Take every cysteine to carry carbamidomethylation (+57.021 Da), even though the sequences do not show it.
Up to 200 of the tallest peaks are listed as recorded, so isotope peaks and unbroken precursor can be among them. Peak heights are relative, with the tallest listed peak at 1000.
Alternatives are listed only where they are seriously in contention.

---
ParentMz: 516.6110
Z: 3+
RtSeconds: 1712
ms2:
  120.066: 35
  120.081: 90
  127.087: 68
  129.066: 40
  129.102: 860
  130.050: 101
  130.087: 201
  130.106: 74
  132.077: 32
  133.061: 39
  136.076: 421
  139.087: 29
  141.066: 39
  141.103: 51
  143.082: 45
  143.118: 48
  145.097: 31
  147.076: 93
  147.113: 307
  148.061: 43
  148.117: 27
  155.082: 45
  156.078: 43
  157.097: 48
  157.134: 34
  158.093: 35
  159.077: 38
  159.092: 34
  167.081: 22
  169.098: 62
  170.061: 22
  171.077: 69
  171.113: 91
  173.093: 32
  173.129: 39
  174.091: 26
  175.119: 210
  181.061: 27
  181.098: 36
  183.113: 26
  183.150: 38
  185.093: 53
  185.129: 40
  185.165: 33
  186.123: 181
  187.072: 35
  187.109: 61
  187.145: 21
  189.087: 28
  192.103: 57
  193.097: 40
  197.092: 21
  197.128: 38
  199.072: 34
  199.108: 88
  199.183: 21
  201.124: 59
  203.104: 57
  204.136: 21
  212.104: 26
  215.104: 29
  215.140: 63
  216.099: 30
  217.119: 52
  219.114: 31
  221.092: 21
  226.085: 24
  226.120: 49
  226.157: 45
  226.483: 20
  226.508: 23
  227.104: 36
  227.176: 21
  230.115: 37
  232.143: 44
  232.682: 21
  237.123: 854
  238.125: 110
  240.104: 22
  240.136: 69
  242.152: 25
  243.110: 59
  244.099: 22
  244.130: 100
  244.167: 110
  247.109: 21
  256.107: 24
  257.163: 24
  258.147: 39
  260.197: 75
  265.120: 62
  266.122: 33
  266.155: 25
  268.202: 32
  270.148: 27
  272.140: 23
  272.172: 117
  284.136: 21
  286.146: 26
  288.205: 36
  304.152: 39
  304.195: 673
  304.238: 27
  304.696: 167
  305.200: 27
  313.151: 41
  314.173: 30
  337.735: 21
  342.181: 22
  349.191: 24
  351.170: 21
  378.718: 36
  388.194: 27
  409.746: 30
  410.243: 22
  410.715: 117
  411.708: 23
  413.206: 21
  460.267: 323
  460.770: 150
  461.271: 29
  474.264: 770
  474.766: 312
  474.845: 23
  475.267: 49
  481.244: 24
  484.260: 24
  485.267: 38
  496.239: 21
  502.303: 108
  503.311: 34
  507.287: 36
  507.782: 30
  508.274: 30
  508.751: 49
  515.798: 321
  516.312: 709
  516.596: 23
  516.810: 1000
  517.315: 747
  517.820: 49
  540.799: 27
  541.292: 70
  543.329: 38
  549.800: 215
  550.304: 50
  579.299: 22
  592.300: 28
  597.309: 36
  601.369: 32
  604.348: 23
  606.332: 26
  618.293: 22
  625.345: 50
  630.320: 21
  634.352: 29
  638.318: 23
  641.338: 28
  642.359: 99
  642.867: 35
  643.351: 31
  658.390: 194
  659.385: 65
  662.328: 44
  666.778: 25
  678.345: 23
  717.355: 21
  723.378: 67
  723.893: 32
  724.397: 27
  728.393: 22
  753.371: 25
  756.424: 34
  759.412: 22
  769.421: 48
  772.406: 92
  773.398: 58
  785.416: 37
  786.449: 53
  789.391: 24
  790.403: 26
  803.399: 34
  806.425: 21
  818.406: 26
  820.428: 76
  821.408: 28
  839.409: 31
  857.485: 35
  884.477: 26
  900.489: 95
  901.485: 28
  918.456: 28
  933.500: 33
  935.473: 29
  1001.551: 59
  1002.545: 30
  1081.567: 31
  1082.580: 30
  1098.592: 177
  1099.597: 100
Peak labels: y1-H2O+ 129.102; a2+ 237.123; immonium Y 136.076; y1+ 147.113; y10++ 549.800; y1-NH3+ 130.087; y6+ 658.390; y10+ 1098.592; a2+ isotope 238.125; y4+ 502.303; y10+ isotope 1099.597; y12++ 642.359; y8+ 900.489; y2+ 260.197; y1-H2O+ isotope 130.106; y10-NH3++ 541.292; b2+ 265.120; y7+ 786.449; y10++ isotope 550.304; y7-NH3+ 769.421; int(PTN) 313.151; y4-NH3+ 485.267; y4+ isotope 503.311; y5+ 601.369; y13++ 723.893; y10-NH3+ 1081.567; y8+ isotope 901.485; y13++ isotope 724.397; y1+ isotope 148.117; y10-H2O++ 540.799; int(YGK) 349.191; int(VNQ) 342.181; b2-H2O+ 247.109; b6-H2O+ 630.320
Assignment: TYGKPTNQGVNQLK
Est. probability: 99%
Mods: none
Calculated monoisotopic mass: 1546.8104 Da
Share of listed intensity explained: 28%
Bond coverage: 10 of 13
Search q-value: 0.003
Peptide ends: one end was not made by the enzyme

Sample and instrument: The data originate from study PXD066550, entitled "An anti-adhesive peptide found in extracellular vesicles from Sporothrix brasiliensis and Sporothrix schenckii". The sample is from Sporothrix sp. Proteolysis was carried out with trypsin. Acquisition details: instrument Orbitrap Exploris 480, fragmentation HCD.